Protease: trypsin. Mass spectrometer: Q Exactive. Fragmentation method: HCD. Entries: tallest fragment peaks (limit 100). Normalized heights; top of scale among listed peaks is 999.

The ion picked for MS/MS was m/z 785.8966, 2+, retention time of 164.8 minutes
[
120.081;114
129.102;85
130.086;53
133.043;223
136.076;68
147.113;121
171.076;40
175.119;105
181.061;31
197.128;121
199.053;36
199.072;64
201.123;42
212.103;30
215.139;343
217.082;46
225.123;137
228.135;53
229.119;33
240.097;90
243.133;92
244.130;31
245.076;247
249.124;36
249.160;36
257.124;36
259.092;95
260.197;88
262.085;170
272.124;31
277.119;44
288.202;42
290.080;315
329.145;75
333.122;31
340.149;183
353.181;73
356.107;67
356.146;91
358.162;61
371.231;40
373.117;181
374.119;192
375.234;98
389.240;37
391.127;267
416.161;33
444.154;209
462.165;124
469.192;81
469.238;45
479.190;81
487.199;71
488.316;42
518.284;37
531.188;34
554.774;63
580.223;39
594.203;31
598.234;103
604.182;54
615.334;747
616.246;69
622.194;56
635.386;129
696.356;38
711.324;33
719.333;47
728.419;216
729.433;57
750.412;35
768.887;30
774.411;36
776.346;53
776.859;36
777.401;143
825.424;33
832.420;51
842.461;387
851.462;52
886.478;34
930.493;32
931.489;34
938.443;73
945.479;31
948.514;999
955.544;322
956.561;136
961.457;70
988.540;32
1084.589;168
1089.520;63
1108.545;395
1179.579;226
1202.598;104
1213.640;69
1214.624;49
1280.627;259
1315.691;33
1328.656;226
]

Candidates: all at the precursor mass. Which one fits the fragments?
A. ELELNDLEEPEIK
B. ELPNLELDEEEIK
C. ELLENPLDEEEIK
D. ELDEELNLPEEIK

D
Matched b and y ions stand at 6 for A, 7 for B, 7 for C and 15 for D.

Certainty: 99%
Matched peaks: {"129.102": "y1-H2O", "130.086": "y1-NH3", "147.113": "y1", "215.139": "a2", "225.123": "b2-H2O", "243.133": "b2", "260.197": "y2", "340.149": "b3-H2O", "356.107": "internal DEE-H2O", "356.146": "internal PEE", "358.162": "b3", "371.231": "y3-H2O", "374.119": "internal DEE", "389.240": "y3", "469.192": "b4-H2O", "487.199": "b4", "518.284": "y4", "598.234": "b5-H2O", "615.334": "y5", "616.246": "b5", "711.324": "b6-H2O", "728.419": "y6", "842.461": "y7", "938.443": "b8-H2O", "955.544": "y8", "1084.589": "y9", "1213.640": "y10", "1328.656": "y11"}
Likely interfering peptide: C(+57.02)ETAC(+57.02)PTDFLSIR [z=2] - y1 175.119, y2 288.202, b2 290.080, y3 375.234, b3 391.127, b4 462.165, y4 488.316, b5 622.194, y5 635.386, y6 750.412, y7 851.462, y8 948.514, y9 1108.545, y10 1179.579, y11 1280.627